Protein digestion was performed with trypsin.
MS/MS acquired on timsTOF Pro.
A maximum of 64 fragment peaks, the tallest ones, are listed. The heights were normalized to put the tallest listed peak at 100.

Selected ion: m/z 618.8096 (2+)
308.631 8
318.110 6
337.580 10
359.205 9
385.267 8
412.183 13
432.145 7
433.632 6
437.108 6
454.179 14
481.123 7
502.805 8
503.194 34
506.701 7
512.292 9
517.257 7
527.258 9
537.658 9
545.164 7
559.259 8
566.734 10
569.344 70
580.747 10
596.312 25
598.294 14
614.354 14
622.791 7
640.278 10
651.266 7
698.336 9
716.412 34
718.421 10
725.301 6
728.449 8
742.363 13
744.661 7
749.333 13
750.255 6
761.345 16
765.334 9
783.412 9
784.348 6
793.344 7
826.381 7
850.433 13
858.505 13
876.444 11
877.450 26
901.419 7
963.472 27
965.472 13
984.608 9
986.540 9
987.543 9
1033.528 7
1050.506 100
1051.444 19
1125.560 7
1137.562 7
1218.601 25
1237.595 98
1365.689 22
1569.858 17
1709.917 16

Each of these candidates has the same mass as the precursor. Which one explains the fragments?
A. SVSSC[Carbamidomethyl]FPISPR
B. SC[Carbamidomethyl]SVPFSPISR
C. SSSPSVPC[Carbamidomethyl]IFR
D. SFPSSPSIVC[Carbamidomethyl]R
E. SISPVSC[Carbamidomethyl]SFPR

SVSSC[Carbamidomethyl]FPISPR (A). How many b and y ions match? 7 for A, 1 for B, 0 for C, 0 for D and 0 for E.

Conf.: 0.99
Interpreted peaks: 359.205 y3 | 569.344 y5 | 716.412 y6 | 876.444 y7 | 963.472 y8 | 1050.506 y9 | 765.334 b7 | 503.194 b5-H2O